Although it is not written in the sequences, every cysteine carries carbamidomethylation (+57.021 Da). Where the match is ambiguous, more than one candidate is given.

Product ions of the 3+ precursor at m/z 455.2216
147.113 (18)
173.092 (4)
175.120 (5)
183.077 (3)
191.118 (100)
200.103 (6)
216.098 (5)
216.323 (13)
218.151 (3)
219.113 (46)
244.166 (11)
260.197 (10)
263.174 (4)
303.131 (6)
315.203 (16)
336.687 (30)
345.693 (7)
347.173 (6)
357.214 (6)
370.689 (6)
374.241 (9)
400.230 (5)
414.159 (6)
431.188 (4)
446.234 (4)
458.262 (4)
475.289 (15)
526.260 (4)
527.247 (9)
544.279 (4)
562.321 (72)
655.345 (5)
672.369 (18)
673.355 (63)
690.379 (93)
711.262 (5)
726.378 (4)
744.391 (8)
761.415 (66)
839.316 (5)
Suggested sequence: AEDHEEAGPLPAK 90%
Precursor mass error: +1.0 ppm | Matched intensity: 8% | Bonds covered: 5 of 12 | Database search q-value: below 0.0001 | Neutral mass: 1362.643 Da
Ion assignments:
147.113 (18) y1
173.092 (4) a2
175.120 (5) unassigned
183.077 (3) b2-H2O
191.118 (100) unassigned
200.103 (6) unassigned
216.098 (5) unassigned
216.323 (13) unassigned
218.151 (3) y2
219.113 (46) unassigned
244.166 (11) unassigned
260.197 (10) unassigned
263.174 (4) y5++
303.131 (6) unassigned
315.203 (16) y3
336.687 (30) unassigned
345.693 (7) unassigned
347.173 (6) unassigned
357.214 (6) unassigned
370.689 (6) unassigned
374.241 (9) unassigned
400.230 (5) unassigned
414.159 (6) unassigned
431.188 (4) unassigned
446.234 (4) unassigned
458.262 (4) unassigned
475.289 (15) unassigned
526.260 (4) unassigned
527.247 (9) unassigned
544.279 (4) unassigned
562.321 (72) unassigned
655.345 (5) unassigned
672.369 (18) unassigned
673.355 (63) unassigned
690.379 (93) unassigned
711.262 (5) b6
726.378 (4) unassigned
744.391 (8) unassigned
761.415 (66) unassigned
839.316 (5) b8

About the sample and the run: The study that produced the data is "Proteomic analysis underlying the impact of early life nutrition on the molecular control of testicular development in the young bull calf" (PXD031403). Taxonomy: Bos taurus. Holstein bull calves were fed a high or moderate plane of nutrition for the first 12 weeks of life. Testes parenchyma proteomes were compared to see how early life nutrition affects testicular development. Experimental condition: material: testes parenchyma. Protease used: trypsin. Spectra were acquired by HCD fragmentation; the instrument was Q Exactive.